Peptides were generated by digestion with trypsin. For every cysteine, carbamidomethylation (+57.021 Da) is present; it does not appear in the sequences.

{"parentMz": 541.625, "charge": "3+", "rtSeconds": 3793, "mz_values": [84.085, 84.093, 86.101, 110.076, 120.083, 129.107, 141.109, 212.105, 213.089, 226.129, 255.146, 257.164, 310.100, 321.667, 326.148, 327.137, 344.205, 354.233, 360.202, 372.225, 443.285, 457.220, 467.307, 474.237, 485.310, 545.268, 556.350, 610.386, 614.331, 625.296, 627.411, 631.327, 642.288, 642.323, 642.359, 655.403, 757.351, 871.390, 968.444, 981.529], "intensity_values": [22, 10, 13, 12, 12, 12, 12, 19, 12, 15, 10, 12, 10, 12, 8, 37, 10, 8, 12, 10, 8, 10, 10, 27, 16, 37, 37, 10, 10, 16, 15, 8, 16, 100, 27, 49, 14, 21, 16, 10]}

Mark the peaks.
{"y3": 360.202, "y4": 474.237, "y5": 545.268, "y6": 642.323, "y6++": 321.667, "y7": 757.351, "y8": 871.390, "y9": 968.444, "b4": 372.225, "b5": 485.310, "b6": 556.350, "b7": 655.403, "b10": 981.529, "y4-NH3": 457.220, "y6-NH3": 625.296, "b3-H2O": 255.146, "a7": 627.411}

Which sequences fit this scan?
1) KGSVIAVPNDPANQGR: 0.99

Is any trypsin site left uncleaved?
Yes, 1; the enzyme did not cut after K1.

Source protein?
Lipoprotein (C2842_08120, A0AAC8N3Q8, Helicobacter pylori), residues 134 to 149; the same sequence is also encoded elsewhere (other genes: 23).